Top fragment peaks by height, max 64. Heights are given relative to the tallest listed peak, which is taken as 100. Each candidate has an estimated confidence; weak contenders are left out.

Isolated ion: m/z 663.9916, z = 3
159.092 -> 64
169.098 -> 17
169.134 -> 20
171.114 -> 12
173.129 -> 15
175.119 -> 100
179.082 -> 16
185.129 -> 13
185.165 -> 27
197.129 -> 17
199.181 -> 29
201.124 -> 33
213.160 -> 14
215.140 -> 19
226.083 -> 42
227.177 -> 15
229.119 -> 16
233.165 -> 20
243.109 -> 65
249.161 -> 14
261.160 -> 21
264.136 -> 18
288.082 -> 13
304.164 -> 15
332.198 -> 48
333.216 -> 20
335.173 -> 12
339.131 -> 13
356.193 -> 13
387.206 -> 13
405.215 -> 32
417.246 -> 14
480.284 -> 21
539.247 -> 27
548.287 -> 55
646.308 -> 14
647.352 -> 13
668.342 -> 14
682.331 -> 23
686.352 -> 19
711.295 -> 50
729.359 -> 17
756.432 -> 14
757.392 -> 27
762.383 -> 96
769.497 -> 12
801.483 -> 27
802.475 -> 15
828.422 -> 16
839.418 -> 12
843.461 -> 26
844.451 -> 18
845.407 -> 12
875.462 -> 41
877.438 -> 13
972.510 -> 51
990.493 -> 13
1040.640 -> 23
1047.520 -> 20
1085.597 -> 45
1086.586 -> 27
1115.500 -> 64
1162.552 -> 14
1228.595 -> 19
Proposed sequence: KFEPPSAADGDLVDMLER (firm, 99%)
Mods: none
Chemical formula: C86H136N22O30S
Precursor error: +0.8 ppm
Matched intensity: 37%
Bond coverage: 12 of 17
Measured neutral mass: 1988.953 Da
Interpreted peaks:
- y_1+, 175.119
- y_6+, 762.383
- b_11+, 1115.500
- y_4+, 548.287
- y_7+, 875.462
- b_3+, 405.215
- int(PPSAAD), 539.247
- b_7+, 757.392
- y_9+, 1047.520
- b_6+, 686.352
- b_12+, 1228.595
- b_8+, 828.422
- y_2+, 304.164
- b_6-H2O+, 668.342
- y_3+, 417.246
- y_10+, 1162.552
- b_3-H2O+, 387.206
- y_8+, 990.493
- int(DGD), 288.082
Apparently also in the isolation window: NQLESYLFSVK (2+), giving b_2+ 243.109, y_3+ 333.216, b_3+ 356.193, y_4+ 480.284, y_6+ 756.432, y_7+ 843.461, y_8+ 972.510, y_9+ 1085.597

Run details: Sample origin: Bombyx mori. Sample conditions: material: whole animal; time: egg, freshly laid (white); stage: egg. The digest was prepared with trypsin. The spectra come from Orbitrap Exploris 480, and fragmentation was by HCD.